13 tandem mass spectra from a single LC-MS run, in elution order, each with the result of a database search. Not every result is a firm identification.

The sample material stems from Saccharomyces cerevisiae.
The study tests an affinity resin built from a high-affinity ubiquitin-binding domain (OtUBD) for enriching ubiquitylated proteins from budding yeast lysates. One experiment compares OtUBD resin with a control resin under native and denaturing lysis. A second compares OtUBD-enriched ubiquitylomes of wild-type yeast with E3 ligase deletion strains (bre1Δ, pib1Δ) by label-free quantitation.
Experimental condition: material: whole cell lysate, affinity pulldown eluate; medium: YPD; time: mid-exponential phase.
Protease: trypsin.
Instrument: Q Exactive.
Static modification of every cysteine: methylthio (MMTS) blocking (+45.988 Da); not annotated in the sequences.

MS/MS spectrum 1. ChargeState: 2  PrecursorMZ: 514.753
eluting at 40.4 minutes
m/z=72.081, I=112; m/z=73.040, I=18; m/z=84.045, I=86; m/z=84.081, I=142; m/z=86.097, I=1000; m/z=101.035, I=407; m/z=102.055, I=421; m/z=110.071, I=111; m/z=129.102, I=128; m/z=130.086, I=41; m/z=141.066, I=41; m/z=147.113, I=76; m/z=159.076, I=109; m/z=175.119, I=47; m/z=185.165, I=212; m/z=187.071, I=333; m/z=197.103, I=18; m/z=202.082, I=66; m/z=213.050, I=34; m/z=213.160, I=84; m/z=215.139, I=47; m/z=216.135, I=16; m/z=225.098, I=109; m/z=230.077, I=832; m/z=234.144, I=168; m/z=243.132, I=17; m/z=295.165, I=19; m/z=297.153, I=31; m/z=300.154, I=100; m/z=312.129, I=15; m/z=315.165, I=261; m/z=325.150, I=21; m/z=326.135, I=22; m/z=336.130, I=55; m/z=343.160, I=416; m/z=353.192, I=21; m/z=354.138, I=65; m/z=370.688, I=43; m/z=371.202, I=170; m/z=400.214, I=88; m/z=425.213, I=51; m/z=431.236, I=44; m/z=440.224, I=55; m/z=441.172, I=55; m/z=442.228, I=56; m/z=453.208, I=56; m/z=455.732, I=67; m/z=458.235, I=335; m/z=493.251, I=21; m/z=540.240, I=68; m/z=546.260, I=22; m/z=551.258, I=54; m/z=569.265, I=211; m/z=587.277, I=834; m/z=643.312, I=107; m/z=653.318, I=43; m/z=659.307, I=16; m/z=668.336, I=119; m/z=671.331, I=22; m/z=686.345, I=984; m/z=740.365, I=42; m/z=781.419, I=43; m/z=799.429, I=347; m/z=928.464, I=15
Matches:
1. [Carbamyl]-GELVESHSK (prob. 0.85)
Calculated mass: 1027.4934 Da
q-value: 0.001
Protein's organism: Saccharomyces cerevisiae
Identified fragments:
72.081 immonium V
73.040 a1
84.045 immonium E-H2O
84.081 immonium K-NH3
86.097 immonium L/I
101.035 b1
102.055 immonium E
110.071 immonium H
129.102 y1-H2O
130.086 y1-NH3
147.113 y1
185.165 int(LV-CO)
197.103 int(SH-CO)
202.082 a2
213.160 int(LV)
215.139 int(EL-CO)
216.135 y2-H2O
225.098 int(SH)
230.077 b2
234.144 y2
243.132 int(EL)
312.129 int(SHS)
315.165 a3
325.150 b3-H2O
336.130 int(ESH-H2O)
343.160 b3
353.192 y3-H2O
354.138 int(ESH)
371.202 y3
400.214 y7++
440.224 y4-H2O
441.172 int(ESHS)
442.228 b4
453.208 int(VESH)
455.732 y8-H2O++
458.235 y4
569.265 y5-H2O
587.277 y5
668.336 y6-H2O
686.345 y6
781.419 y7-H2O
799.429 y7
928.464 y8

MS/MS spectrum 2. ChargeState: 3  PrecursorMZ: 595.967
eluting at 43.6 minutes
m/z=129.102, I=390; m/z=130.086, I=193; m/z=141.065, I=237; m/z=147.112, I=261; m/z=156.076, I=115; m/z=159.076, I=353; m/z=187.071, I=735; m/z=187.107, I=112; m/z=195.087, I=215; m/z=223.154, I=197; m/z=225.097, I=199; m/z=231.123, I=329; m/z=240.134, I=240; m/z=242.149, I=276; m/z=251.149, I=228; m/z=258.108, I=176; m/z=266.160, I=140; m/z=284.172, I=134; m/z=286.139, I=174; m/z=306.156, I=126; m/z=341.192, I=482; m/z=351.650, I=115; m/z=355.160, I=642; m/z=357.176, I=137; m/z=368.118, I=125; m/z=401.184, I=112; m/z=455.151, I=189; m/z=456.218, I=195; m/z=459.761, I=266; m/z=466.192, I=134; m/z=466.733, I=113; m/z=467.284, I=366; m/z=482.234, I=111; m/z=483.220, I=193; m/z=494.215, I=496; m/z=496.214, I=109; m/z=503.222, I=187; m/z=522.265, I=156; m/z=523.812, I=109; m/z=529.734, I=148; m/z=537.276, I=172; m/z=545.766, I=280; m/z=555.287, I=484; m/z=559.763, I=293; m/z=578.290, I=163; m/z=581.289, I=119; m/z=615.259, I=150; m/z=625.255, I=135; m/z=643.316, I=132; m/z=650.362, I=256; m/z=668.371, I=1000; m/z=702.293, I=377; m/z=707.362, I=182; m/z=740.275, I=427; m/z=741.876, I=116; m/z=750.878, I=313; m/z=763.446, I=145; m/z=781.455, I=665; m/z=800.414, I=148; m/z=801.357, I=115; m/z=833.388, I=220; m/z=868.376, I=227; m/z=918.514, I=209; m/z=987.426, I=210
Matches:
1. GEVSHDDKHIIVDGHK (prob. 0.99)
Calculated mass: 1784.8806 Da
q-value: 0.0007
Protein's organism: Saccharomyces cerevisiae
Identified fragments:
129.102 y1-H2O
130.086 y1-NH3
147.112 y1
159.076 a2
187.071 b2
187.107 int(VS)
195.087 int(GH)
223.154 int(HI-CO)
225.097 int(SH)
251.149 int(HI)
266.160 y2-H2O
284.172 y2
286.139 b3
341.192 y3
355.160 b4-H2O
368.118 int(HDD)
455.151 int(SHDD)
456.218 y4
459.761 y8++
494.215 b9-H2O++
496.214 int(HDDK)
503.222 b9++
523.812 y9++
537.276 y5-H2O
555.287 y5
559.763 b10++
625.255 b6
650.362 y6-H2O
668.371 y6
707.362 y12++
740.275 b7
741.876 y13-H2O++
750.878 y13++
763.446 y7-H2O
781.455 y7
800.414 y14++
868.376 b8
918.514 y8
987.426 b9-H2O

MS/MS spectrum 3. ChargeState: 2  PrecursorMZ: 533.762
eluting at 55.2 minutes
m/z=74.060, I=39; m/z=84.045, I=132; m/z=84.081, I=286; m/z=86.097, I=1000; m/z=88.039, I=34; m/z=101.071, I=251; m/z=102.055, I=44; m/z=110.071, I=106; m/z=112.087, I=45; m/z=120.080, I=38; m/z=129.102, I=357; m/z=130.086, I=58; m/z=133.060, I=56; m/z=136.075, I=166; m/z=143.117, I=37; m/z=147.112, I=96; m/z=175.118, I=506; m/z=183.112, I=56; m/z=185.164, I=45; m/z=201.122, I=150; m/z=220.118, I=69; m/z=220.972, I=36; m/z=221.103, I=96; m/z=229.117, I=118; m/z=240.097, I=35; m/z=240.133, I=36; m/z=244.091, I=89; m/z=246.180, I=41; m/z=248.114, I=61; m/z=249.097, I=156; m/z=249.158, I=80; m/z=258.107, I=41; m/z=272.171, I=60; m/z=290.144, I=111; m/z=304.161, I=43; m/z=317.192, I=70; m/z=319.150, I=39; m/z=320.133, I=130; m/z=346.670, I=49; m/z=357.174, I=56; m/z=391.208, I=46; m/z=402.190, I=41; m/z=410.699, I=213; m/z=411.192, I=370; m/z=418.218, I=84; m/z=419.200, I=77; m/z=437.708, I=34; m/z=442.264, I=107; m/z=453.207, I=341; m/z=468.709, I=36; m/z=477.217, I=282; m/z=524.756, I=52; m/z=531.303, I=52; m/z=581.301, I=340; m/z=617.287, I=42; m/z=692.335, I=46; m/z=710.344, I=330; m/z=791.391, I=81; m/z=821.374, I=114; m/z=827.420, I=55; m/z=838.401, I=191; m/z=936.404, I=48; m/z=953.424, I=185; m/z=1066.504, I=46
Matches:
1. LDQEKYDR (prob. 0.99)
Calculated mass: 1065.5091 Da
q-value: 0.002
Identified fragments:
84.045 immonium E-H2O
84.081 immonium K-NH3
86.097 immonium L/I
88.039 immonium D
101.071 immonium Q
102.055 immonium E
112.087 immonium R-NH3
136.075 immonium Y
175.118 y1
201.122 a2
229.117 b2
240.097 int(QE-H2O)
244.091 int(DQ)
258.107 int(QE)
290.144 y2
346.670 y5-H2O++
357.174 b3
410.699 y6-H2O++
411.192 y6-NH3++
453.207 y3
468.709 y7-NH3++
477.217 y7++
524.756 p-H2O++
581.301 y4
692.335 y5-H2O
710.344 y5
821.374 y6-NH3
838.401 y6
936.404 y7-NH3
953.424 y7
1066.504 p

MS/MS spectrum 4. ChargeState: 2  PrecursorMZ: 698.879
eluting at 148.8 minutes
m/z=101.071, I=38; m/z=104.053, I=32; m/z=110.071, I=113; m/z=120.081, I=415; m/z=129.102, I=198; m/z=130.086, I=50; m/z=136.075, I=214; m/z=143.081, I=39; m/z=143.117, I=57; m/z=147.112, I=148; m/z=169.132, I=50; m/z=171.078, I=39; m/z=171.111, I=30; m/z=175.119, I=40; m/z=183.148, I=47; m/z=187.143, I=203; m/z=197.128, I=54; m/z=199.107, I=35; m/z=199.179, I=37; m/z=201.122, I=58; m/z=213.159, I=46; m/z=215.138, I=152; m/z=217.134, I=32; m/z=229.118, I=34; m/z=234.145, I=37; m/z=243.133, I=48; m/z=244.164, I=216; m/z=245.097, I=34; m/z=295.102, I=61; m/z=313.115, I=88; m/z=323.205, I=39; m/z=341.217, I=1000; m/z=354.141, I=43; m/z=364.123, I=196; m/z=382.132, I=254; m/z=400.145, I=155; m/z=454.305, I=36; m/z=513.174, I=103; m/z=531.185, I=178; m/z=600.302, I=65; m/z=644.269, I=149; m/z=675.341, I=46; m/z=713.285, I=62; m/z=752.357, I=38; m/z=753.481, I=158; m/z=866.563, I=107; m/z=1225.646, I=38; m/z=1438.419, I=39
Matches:
1. GN[Ammonia-loss]GTSMISLVIPPK (prob. 0.70)
Identified fragments:
104.053 immonium M
129.102 y1-H2O
130.086 y1-NH3
147.112 y1
201.122 int(IS)
213.159 int(LV)
244.164 y2
295.102 b4-H2O
313.115 b4
323.205 y3-H2O
341.217 y3
382.132 b5-H2O
400.145 b5
454.305 y4
513.174 b6-H2O
531.185 b6
644.269 b7
713.285 b8-H2O
753.481 y7
866.563 y8

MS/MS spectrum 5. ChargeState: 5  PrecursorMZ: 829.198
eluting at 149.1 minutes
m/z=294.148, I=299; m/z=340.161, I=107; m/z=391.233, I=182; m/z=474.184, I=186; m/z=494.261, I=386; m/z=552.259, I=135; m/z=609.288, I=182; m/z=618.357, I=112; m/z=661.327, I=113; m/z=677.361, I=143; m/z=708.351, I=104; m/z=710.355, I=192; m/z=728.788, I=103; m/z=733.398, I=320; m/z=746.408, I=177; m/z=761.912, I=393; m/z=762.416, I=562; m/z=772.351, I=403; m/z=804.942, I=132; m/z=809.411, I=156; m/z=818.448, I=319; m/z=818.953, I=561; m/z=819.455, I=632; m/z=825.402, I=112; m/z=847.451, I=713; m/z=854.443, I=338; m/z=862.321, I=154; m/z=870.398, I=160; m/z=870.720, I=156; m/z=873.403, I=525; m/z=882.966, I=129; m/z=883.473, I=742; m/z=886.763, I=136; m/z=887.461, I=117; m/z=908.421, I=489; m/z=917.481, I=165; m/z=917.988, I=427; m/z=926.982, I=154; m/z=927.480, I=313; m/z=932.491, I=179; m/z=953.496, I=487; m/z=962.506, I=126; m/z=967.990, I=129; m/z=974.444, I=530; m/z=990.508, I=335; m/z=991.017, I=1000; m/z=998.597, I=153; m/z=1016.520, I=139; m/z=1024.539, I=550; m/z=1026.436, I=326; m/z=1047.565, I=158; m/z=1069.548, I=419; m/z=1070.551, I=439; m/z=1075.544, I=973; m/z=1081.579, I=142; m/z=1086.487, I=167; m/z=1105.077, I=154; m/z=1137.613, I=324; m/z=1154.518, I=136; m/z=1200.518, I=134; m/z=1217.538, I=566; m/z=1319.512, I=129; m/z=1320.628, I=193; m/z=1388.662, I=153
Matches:
1. KFIEVETPMMNVIAGGATAKPFITHHNDLDM[Oxidation]DMYMR selected as M+2 (prob. 0.35)
2. KFIEVETPMMNVIAGGATAKPFITHHNDLDMDM[Oxidation]YMR selected as M+2 (prob. 0.35)
3. KFIEVETPMMNVIAGGATAKPFITHHNDLDMDMYM[Oxidation]R selected as M+2 (prob. 0.15)
Same sequence; the site is what is uncertain.
Protein's organism: Saccharomyces cerevisiae
Identified fragments under the best match:
710.355 b12++
728.788 y11++
746.408 b6
819.455 a7
825.402 p-NH3^5
847.451 b7
862.321 y6
927.480 b8-NH3
1026.436 y16++
1075.544 b9
1319.512 y10
1320.628 b11

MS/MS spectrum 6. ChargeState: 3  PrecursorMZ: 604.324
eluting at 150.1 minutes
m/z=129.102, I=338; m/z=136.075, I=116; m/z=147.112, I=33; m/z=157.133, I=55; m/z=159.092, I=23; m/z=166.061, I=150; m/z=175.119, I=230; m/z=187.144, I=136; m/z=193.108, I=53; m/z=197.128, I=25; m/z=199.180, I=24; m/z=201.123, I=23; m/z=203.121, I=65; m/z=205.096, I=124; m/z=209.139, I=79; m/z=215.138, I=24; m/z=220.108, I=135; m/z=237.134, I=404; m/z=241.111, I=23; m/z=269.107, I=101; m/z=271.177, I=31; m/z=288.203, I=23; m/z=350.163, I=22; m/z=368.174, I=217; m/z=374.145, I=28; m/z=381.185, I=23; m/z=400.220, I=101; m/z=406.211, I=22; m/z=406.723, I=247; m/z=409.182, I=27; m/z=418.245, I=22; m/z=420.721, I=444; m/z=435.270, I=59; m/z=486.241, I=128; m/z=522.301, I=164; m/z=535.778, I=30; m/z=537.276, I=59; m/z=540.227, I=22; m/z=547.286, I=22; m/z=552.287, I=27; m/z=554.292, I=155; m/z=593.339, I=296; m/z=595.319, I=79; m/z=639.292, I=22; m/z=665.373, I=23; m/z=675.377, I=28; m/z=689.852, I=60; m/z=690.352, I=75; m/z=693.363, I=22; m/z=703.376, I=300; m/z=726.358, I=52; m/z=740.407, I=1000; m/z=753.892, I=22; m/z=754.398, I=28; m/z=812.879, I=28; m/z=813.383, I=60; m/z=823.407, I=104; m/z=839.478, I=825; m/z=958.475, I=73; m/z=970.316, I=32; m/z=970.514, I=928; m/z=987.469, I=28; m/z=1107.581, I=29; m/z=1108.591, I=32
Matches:
1. FGVKN[Deamidated]GVHMVFASFIR selected as M+1 (prob. 0.90)
Calculated mass: 1808.9396 Da
Protein's organism: Saccharomyces cerevisiae
Identified fragments:
175.119 y1
205.096 b2
209.139 int(VH-CO)
237.134 int(VH)
241.111 int(HM-CO)
269.107 int(HM)
271.177 y2-NH3
288.203 y2
368.174 int(VHM)
400.220 int(GVKN[Deamidated])
409.182 int(N[Deamidated]GVH)
418.245 y3-NH3
420.721 b8++
435.270 y3
486.241 b9++
522.301 y4
535.778 b10++
547.286 b5
554.292 y9++
593.339 y5
675.377 a7
689.852 y12++
690.352 y12++ iso1
703.376 b7
740.407 y6
753.892 y13++
754.398 y13++ iso1
823.407 b8-NH3
839.478 y7
970.514 y8
1107.581 y9
1108.591 y9 iso1

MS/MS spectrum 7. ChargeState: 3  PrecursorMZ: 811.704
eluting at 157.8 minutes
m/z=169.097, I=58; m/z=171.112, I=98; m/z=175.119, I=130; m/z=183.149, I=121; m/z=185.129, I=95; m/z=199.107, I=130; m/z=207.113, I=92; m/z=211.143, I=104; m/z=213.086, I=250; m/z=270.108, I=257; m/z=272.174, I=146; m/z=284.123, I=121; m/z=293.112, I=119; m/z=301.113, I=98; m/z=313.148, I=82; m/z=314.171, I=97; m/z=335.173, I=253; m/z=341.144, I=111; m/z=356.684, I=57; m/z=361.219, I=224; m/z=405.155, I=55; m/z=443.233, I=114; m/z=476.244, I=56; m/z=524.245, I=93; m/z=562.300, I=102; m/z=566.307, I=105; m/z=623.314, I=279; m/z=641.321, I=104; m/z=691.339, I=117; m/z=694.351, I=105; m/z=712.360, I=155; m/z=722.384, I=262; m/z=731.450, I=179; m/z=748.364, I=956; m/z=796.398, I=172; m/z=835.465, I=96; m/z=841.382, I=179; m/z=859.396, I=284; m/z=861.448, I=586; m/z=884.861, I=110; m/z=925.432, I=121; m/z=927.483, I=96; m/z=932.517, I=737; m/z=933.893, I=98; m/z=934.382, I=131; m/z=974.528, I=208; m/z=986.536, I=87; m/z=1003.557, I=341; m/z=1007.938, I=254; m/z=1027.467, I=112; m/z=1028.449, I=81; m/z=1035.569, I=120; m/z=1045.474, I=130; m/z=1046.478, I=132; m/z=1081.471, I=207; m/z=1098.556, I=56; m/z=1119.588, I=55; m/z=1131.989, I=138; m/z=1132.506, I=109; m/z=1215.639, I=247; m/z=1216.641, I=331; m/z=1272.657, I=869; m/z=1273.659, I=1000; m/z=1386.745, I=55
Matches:
1. FKNTYEYECSFLLGENIGMK selected as M+1 (prob. 0.90)
Calculated mass: 2431.0898 Da
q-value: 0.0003
Identified fragments:
335.173 y3
562.300 y5
691.339 y6
748.364 y7
861.448 y8
974.528 y9

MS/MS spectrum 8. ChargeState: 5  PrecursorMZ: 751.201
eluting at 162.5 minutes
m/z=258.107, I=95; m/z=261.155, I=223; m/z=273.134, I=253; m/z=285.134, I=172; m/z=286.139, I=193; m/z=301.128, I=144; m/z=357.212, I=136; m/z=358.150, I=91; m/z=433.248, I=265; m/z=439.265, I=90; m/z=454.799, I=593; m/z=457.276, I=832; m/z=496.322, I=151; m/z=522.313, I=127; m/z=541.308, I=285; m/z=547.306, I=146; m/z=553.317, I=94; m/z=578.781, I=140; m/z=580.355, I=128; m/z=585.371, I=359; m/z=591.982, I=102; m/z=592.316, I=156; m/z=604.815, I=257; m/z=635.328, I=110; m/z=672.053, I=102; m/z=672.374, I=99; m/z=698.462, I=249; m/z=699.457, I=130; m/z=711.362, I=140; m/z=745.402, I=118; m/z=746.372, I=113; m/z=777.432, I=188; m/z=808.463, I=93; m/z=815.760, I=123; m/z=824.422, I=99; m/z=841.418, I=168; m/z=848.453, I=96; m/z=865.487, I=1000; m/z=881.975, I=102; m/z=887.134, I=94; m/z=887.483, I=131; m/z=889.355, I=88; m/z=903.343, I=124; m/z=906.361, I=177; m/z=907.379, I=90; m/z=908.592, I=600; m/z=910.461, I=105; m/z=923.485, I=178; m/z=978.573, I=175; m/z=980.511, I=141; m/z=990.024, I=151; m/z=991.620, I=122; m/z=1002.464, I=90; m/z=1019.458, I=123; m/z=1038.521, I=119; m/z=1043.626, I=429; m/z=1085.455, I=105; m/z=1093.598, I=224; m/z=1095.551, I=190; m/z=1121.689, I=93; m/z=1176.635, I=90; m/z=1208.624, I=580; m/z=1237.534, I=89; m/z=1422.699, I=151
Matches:
1. LGDVRPLNIDDVDSIIKDFHAELST[Phospho]PLLKPVNK (prob. 0.85)
2. LGDVRPLNIDDVDSIIKDFHAELS[Phospho]TPLLKPVNK (prob. 0.15)
Same sequence; the site is what is uncertain.
Calculated mass: 3750.9597 Da
Protein's organism: Saccharomyces cerevisiae
Identified fragments under the best match:
261.155 y2
285.134 int(FH)
286.139 b3
357.212 int(IKD)
433.248 b8++
439.265 y4-H2O
454.799 y8++
457.276 y4
496.322 y9-H3PO4++
541.308 b5
547.306 b10++
585.371 y5
591.982 y15+++
592.316 y15+++ iso1
604.815 b11++
745.402 y13++
746.372 b14-H2O++
815.760 y21+++
848.453 b8-NH3
865.487 b8
887.134 y23+++
908.592 y8
978.573 b9
990.024 b18++
991.620 y9-H3PO4
1093.598 b10
1176.635 y10
1208.624 b11

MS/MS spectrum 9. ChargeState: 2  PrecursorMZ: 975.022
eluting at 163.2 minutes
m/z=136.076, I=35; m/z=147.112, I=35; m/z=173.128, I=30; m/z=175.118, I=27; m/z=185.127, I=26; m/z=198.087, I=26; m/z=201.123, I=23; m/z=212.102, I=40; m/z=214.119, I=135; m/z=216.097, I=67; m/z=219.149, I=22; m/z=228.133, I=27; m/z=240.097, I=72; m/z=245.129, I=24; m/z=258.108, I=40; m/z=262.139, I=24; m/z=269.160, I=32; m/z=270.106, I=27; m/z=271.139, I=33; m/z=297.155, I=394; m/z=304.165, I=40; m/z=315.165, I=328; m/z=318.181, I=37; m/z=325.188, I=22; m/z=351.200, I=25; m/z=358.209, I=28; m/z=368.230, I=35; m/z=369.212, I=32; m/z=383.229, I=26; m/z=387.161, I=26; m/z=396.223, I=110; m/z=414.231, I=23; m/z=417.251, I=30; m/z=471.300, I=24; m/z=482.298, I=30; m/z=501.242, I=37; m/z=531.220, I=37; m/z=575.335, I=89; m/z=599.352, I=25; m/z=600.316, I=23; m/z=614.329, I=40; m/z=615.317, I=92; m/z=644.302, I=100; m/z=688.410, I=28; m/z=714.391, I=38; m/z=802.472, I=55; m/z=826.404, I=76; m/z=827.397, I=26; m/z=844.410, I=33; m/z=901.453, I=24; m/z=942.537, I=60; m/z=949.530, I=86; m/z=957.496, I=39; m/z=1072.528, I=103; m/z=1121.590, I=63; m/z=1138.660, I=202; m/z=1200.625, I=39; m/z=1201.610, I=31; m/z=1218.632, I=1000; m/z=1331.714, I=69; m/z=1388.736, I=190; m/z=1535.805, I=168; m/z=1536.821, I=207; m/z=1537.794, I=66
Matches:
1. VNTVFGLPGDFNLSLLDK (prob. 0.99)
Calculated mass: 1948.0306 Da
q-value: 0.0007
Protein's organism: Saccharomyces cerevisiae
Identified fragments:
147.112 y1
173.128 int(TV-CO)
198.087 int(NT-H2O)
201.123 int(TV)
214.119 b2
216.097 int(NT)
228.133 int(NL)
262.139 y2
270.106 int(PGD)
297.155 b3-H2O
304.165 int(VFG)
315.165 b3
318.181 int(FGL)
325.188 int(GLPG)
396.223 b4-H2O
414.231 b4
417.251 int(VFGL)
531.220 int(PGDFN)
575.335 y5
600.316 b6-H2O
644.302 int(PGDFNL)
802.472 y7
949.530 y8
1200.625 y11-H2O
1201.610 y11-NH3
1218.632 y11
1331.714 y12
1388.736 y13
1535.805 y14
1536.821 y14 iso1

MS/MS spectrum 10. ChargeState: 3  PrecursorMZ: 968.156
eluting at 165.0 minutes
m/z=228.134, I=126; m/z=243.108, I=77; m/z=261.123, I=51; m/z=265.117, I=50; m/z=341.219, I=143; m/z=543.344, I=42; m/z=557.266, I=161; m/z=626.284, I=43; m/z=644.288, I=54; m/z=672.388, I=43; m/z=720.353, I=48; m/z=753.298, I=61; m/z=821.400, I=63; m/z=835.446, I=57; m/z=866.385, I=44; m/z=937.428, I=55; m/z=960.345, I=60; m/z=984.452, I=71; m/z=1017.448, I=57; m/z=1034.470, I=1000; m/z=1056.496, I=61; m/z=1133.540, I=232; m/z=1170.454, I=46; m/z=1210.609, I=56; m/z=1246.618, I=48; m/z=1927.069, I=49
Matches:
1. NQSNLSPSVEPYIVQLVPAICTNAGNK (prob. 0.90)
Calculated mass: 2901.4365 Da
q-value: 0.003
Protein's organism: Saccharomyces cerevisiae
Identified fragments:
228.134 int(NL)
243.108 b2
261.123 int(PY)
341.219 int(IVQ)
557.266 b5
626.284 b6-H2O
644.288 b6
753.298 y7
866.385 y8
937.428 y9
1017.448 y10-NH3
1034.470 y10
1056.496 b10
1133.540 y11
1246.618 y12

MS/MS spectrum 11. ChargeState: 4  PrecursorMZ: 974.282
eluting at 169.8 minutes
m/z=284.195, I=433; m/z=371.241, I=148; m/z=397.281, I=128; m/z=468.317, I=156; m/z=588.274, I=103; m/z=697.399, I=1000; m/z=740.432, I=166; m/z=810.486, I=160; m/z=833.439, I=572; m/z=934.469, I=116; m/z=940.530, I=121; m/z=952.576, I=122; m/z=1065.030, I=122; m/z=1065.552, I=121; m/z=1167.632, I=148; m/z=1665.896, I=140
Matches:
1. AVIIASQGVLSPAFNALLFLSDPESGKDIELPTQPVR selected as M+1 (prob. 0.85)
Calculated mass: 3892.0986 Da
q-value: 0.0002
Protein's organism: Saccharomyces cerevisiae
Identified fragments:
284.195 b3
371.241 y3
397.281 b4
468.317 b5
697.399 y6
740.432 b8
810.486 y7
833.439 y15++
934.469 y17++
952.576 b10
1167.632 y10
1665.896 y15

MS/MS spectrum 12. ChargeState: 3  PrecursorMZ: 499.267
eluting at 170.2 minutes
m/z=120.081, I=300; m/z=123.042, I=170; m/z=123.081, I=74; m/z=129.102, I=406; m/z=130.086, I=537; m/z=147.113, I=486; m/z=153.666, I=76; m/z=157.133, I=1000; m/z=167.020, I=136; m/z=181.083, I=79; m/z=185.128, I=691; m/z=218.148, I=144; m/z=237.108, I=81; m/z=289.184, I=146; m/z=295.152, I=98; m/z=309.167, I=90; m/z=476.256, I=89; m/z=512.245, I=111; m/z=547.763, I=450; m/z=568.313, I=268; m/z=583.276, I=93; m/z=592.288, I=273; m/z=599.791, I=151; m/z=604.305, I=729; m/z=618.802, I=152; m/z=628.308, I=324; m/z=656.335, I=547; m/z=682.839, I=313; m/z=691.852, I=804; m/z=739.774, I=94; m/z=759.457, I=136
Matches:
1. IAILAAISAMVDAAK + a calcium ion in place of two protons (+37.947 Da) (site open) (prob. 0.40)
Identified fragments:
129.102 y1-H2O
130.086 y1-NH3
147.113 y1
157.133 a2
185.128 b2
218.148 y2
289.184 y3
599.791 y12++
656.335 y13++
682.839 y14-H2O++
691.852 y14++

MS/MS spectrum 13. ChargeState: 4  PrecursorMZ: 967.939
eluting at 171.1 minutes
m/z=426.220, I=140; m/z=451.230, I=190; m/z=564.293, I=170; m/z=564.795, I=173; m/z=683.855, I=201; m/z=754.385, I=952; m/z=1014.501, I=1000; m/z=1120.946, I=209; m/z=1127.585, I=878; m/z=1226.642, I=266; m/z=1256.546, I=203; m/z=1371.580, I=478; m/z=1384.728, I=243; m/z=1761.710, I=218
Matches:
1. RPASNIDPYLVTGIMCETVCGAIDNADM[Oxidation]TKEFER selected as M+1 (prob. 0.90)
Calculated mass: 3866.7116 Da
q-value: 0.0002
Protein's organism: Saccharomyces cerevisiae
Identified fragments:
426.220 b8++
451.230 y3
564.293 b10++
564.795 b10++ iso1
683.855 b13-H2O++
754.385 b7
1014.501 b9
1127.585 b10
1226.642 b11
1256.546 y10
1371.580 y11
1384.728 b13
1761.710 y15